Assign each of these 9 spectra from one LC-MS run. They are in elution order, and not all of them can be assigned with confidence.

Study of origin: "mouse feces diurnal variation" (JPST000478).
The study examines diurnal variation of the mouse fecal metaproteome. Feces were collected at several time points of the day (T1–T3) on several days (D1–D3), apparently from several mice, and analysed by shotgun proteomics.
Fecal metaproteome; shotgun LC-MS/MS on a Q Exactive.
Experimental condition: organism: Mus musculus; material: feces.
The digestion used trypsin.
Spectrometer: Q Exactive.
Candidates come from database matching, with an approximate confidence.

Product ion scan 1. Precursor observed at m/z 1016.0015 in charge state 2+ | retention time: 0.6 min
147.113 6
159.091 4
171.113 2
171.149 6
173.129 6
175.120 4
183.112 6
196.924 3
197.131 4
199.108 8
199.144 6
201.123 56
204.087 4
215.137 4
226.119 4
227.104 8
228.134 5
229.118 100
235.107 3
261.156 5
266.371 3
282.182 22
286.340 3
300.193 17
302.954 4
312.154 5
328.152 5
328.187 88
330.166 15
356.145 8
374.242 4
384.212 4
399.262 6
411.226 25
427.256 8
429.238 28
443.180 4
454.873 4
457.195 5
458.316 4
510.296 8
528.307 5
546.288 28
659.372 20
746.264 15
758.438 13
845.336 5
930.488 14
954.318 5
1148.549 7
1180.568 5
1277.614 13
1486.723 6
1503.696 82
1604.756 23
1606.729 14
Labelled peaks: y1 +K (147.113); y2 +N (261.156); y3 +L (374.242); y5 +GD (546.288); y6 +I (659.372); y7 +V (758.438); y9 +GD (930.488); y11 +SM (1148.549); y12 +E (1277.614); y14 +PE (1503.696); y15 +T (1604.756); b2 +VE (229.118); b3 +V (328.187); b4 +V (427.256); b5 +T (528.307); b5-H2O (510.296); a2 (201.123); a3 (300.193); a4 (399.262); internal IG (171.113); internal VV-CO (171.149); internal TP (199.108); internal VV (199.144); internal PE (227.104); internal LN (228.134); internal TPE (328.152); internal PEE (356.145); internal EVVT (429.238); internal PEES (443.180); internal TPEE (457.195)
Proposed peptides:
* VEVVTPEESMGDVIGDLNK - almost certain, 99%

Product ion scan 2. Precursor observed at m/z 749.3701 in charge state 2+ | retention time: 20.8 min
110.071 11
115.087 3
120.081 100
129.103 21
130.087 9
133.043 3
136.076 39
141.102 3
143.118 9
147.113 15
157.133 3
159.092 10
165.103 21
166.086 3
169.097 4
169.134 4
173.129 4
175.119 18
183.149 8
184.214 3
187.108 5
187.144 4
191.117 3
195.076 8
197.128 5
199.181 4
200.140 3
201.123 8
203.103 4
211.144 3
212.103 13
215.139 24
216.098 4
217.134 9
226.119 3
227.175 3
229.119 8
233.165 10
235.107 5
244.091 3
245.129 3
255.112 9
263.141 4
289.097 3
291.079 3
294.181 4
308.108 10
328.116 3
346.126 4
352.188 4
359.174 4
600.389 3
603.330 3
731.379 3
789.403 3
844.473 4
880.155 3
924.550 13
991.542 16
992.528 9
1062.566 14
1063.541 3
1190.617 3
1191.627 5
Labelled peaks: y1 +R (175.119); y4 +ELW (603.330); y5 +Q (731.379); y6 +I (844.473); y7 +F (991.542); y8 +A (1062.566); y9 +Q (1190.617); b2 +FC(cam) (308.108); immonium F (120.081); immonium C(cam) (133.043); immonium W (159.092); y9 13C (1191.627)
Proposed peptides:
* FC(cam)QAFIQELWR - almost certain, 99%

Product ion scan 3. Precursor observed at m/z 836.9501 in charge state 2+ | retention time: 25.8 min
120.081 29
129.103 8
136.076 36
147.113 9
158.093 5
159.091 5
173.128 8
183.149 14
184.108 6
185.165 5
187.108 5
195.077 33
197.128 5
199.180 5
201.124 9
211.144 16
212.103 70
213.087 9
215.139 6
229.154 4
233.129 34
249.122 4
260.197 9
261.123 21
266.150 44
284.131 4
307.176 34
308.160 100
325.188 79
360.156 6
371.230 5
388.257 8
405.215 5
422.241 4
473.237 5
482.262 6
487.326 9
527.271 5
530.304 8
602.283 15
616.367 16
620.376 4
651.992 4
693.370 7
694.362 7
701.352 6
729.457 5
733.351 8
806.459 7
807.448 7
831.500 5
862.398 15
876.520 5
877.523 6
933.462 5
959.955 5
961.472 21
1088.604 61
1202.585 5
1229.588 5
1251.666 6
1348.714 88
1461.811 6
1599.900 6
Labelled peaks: y1 +K (147.113); y2 +L (260.197); y3 +Q (388.257); y4 +V (487.326); y5 +E (616.367); y6 +L (729.457); y7 +F (876.520); y9 +PD (1088.604); y10 +Y (1251.666); y11 +P (1348.714); y12 +L (1461.811); b2 +NP (212.103); b3 +L (325.188); b4 +P (422.241); y1-H2O (129.103); y3-NH3 (371.230); b2-NH3 (195.077); b3-H2O (307.176); b3-NH3 (308.160); b4-NH3 (405.215); a2 (184.108); internal PL-CO (183.149); internal PL (211.144); internal PD (213.087); internal PY-CO (233.129); internal PY (261.123); internal PDF (360.156); internal PDFLE (602.283); internal PDFLEV (701.352); immonium F (120.081); immonium Y (136.076)
Proposed peptides:
* NPLPYPDFLEVQLK - almost certain, 99%

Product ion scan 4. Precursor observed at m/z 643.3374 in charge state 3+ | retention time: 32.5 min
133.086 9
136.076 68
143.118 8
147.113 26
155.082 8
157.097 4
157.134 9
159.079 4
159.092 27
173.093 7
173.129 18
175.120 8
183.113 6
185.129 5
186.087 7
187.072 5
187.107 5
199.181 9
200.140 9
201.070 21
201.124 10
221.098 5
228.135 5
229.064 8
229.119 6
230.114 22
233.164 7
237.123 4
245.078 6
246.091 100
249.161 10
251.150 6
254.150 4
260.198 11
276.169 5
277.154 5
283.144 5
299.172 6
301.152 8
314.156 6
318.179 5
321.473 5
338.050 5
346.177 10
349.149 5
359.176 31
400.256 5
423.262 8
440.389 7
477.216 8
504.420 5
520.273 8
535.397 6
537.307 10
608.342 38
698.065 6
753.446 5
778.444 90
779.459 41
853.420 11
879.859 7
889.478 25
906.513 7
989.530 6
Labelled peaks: y1 +K (147.113); y2 +L (260.198); y3 +Y (423.262); y4 +N (537.307); y5 +A (608.342); y7 +GL (778.444); y8 +Q (906.513); b2 +MN (246.091); b3 +I (359.176); y8-NH3 (889.478); b2-NH3 (229.064); internal AT-H2O (155.082); internal VG (157.097); internal LA-CO (157.134); internal AT (173.093); internal TV-CO (173.129); internal TV-H2O (183.113); internal LA (185.129); internal QG (186.087); internal NI-CO (200.140); internal TV (201.124); internal NI (228.135); internal TQ (230.114); internal IY-CO (249.161); internal IY (277.154); internal ATQ-H2O (283.144); internal QGL (299.172); internal ATQ (301.152); internal ANY (349.149); immonium Y (136.076)
Proposed peptides:
* MNIYTVGAATQGLANYLK - almost certain, 99%

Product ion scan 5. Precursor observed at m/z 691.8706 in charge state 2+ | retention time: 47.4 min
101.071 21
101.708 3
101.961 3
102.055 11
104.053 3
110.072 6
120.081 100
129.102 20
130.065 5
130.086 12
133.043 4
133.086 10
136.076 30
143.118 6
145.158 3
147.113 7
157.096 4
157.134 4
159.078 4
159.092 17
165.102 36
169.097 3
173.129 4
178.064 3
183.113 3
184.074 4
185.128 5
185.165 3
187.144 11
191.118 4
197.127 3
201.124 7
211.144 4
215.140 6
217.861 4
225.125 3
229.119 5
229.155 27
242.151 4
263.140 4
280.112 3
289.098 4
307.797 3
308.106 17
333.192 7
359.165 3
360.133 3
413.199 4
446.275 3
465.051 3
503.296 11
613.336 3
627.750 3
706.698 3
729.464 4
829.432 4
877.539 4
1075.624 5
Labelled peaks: y1 +K (147.113); y2 +W (333.192); y3 +L (446.275); y4 +G (503.296); y6 +IL (729.464); y9 +QAF (1075.624); b2 +FC(cam) (308.106); y1-H2O (129.102); y1-NH3 (130.086); a2 (280.112); internal C(cam)QA (360.133); immonium Q (101.071); immonium F (120.081); immonium C(cam) (133.043); immonium W (159.092)
Proposed peptides:
* FC(cam)QAFILGLWK - more likely than not, 80%

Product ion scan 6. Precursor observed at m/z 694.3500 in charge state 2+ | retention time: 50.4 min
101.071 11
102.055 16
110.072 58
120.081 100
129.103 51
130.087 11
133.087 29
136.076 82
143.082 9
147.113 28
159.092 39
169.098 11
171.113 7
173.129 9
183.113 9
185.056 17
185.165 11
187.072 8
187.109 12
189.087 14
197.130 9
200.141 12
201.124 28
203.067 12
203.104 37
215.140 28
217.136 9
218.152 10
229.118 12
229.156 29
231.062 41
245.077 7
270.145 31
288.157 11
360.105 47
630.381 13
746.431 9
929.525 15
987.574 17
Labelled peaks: none
Proposed peptides: not identified

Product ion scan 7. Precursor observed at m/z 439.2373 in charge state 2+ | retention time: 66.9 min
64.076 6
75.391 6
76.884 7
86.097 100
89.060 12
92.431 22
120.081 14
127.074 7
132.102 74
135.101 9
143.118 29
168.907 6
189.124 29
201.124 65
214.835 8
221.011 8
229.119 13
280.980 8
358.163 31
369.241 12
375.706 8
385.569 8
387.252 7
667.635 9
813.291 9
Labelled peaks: y1 +L (132.102); y2 +G (189.124); b2 +DI (229.119); b3 +E (358.163); a2 (201.124); immonium L/I (86.097); immonium F (120.081)
Proposed peptides:
* DIEIFAGL - highly likely, 90%

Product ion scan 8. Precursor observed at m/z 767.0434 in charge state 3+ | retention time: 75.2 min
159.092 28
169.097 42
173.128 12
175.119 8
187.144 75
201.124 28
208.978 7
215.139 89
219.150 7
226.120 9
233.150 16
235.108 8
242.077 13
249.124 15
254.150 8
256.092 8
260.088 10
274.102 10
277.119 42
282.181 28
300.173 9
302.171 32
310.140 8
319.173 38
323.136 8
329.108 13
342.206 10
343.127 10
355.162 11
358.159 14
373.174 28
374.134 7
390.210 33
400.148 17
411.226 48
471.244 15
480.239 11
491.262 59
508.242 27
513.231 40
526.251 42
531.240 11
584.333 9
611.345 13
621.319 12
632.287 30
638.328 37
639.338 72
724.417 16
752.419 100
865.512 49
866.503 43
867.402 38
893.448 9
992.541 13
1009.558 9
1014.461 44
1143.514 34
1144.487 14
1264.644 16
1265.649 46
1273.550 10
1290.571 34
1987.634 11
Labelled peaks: y1 +R (175.119); y3 +GS (319.173); y4 +A (390.210); y5 +T (491.262); y6 +F (638.328); y8 +DN (867.402); y9 +F (1014.461); y10 +E (1143.514); y11 +F (1290.571); b2 +TI (215.139); b10 (1009.558); y11-NH3 (1273.550); b9-NH3 (893.448); a2 (187.144); internal GPA (226.120); immonium W (159.092)
Proposed peptides:
* TILWNGPAGVFEFDNFTAGSR - almost certain, 99%

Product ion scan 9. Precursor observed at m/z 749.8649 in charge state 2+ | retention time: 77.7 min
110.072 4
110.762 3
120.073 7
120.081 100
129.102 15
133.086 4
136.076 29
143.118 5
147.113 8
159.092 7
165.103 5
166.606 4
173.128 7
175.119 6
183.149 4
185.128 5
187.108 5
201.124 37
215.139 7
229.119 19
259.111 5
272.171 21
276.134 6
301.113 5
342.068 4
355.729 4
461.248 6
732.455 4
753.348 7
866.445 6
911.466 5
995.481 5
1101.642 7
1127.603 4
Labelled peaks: y1 +K (147.113); y4 +AGW (461.248); y6 +YE (753.348); y7 +I (866.445); y8 +E (995.481); b2 +DI (229.119); y1-H2O (129.102); a2 (201.124); internal FQ (276.134); immonium F (120.081); immonium Y (136.076); immonium W (159.092)
Proposed peptides:
* DIFQEIYEAGWK - highly likely, 95%